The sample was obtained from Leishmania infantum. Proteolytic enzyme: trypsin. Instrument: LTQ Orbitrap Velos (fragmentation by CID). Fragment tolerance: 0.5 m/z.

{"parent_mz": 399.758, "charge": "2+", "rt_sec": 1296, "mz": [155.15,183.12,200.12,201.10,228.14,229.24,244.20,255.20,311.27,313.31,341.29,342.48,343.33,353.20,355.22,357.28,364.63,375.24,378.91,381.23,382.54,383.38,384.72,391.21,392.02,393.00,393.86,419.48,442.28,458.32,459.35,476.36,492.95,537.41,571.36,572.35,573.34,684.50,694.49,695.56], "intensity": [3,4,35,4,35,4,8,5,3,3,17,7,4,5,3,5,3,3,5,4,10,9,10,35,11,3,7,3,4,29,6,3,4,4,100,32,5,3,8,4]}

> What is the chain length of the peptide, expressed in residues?
The peptide is 7 residues long.

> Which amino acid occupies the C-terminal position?
It is lysine (K).

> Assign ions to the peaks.
244.20: y2; 357.28: y3; 458.32: y4; 571.36: y5; 684.50: y6; 228.14: b2; 341.29: b3; 442.28: b4; 537.41: b5-18; 200.12: a2; 313.31: a3; 391.21: precursor-18^2; 459.35: y4 iso1; 572.35: y5 iso1

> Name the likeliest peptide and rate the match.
{"NLITIPK": "98%"}

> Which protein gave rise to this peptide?
9,11-endoperoxide prostaglandin H2 reductase (LINF_310029700, A0A6L0XW33), residues 234 to 240 (not unique: other genes encoding it, 1).

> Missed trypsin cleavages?
No site was missed.